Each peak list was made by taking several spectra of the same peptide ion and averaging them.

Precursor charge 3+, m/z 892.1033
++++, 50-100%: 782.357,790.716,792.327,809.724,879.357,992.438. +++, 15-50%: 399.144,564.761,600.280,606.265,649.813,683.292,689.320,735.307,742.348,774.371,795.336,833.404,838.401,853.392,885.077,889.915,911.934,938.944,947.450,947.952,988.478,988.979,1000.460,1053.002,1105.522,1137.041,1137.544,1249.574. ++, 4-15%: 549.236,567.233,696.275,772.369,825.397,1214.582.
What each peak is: 879.357 (y9), 792.327 (y8), 992.438 (y10), 606.265 (y6), 947.952 (y20++ isotope), 988.979 (y21-NH3++ isotope), 689.320 (y14++), 1249.574 (y13), 838.401 (y18++), 938.944 (y20-NH3++), 947.450 (y20++), 911.934 (y19++), 735.307 (y7), 1105.522 (y11), 774.371 (y16++), 988.478 (y21-NH3++)
Proposed peptide: GVNPNEAVAFGAAVQGSILSGEGGDETK
Est. probability: 90%
Also possible: none
Elemental formula: C113H180N32O43
Calculated monoisotopic mass: 2673.2882 Da
Bonds covered: 12 of 27
Order not fixed by the main ion series: G1-V8, G11-A12, A13-V14, G16-S17, G23-K28

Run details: The sample under study is from Zea mays. For these spectra the fragmentation method was CID.